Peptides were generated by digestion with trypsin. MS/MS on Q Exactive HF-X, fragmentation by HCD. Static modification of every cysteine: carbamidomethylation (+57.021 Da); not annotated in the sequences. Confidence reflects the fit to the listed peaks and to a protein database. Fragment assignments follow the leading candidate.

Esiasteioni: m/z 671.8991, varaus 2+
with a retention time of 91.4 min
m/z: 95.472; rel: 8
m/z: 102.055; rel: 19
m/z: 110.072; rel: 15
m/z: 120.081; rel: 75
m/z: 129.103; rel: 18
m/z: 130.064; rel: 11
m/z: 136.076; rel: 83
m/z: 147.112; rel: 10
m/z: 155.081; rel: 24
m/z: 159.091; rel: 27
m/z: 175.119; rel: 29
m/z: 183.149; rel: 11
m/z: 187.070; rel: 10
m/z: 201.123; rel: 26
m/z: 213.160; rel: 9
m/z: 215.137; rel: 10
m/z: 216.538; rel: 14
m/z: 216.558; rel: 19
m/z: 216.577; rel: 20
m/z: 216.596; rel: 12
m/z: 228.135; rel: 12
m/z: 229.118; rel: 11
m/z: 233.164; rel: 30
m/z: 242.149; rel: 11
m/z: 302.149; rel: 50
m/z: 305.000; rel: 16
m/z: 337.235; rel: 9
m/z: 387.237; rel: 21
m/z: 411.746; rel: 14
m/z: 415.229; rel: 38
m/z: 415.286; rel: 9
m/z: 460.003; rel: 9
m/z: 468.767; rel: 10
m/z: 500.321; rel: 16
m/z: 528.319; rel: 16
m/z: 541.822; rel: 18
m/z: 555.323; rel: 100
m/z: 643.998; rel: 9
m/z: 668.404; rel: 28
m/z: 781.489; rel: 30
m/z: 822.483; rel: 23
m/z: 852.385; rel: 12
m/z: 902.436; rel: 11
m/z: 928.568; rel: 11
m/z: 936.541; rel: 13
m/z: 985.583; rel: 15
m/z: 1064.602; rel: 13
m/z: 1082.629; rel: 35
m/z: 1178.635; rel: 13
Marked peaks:
175.12  y1 +R
555.32  y5
668.40  y6 +L
781.49  y7 +L
928.57  y8 +F
985.58  y9 +G
1082.63  y10 +P
541.82  y10++
415.23  b4
233.16  a2
387.24  a4
302.15  PGF internal
528.32  PGFLL internal
120.08  imm(F)
Candidate peptides:
- FLPGFLLPSPVR - 99%
Modifications: none | Precursor mass error: +2.0 ppm | Backbone bonds with an ion: 7 of 11 | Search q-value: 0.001 | Observed mass: 1341.784 Da